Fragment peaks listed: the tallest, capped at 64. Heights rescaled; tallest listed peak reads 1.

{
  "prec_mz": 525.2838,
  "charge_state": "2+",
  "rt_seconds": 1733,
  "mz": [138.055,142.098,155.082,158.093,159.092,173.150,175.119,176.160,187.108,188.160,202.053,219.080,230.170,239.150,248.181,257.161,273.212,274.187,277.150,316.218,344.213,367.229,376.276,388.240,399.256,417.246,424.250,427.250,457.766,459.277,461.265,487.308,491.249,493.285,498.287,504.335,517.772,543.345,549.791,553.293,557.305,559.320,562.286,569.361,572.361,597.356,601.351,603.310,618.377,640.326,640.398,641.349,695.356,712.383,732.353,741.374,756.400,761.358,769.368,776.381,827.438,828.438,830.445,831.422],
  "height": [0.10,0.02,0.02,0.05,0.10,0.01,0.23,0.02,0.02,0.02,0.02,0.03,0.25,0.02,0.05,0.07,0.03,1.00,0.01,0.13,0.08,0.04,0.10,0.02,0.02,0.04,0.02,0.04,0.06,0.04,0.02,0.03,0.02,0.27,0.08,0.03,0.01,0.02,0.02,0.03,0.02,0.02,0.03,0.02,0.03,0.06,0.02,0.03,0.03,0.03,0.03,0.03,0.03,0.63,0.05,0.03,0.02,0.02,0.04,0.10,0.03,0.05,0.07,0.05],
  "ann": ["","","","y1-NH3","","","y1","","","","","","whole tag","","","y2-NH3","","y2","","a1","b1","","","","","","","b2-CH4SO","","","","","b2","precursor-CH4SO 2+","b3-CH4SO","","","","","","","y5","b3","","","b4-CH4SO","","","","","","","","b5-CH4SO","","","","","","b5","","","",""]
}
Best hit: (tmt)-NM(ox)AVDVR
How sure: 98%
Alternative assignments: n/a
Formula: C40[13C]4H77N12[15N]O14S
Mass error: -0.7 ppm
Matched intensity: 66%
Cleavages seen: 5 of 6
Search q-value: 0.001
Measured neutral mass: 1048.553 Da

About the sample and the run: Sample origin: Drosophila melanogaster. Recorded for this sample: run type: fraction series; strain: w1118; material: thorax (skeletal muscle), male; mixed conditions: age 1 week and 8 weeks; fraction: 13. Cleaved with trypsin. Instrument and fragmentation method: Orbitrap Fusion, HCD.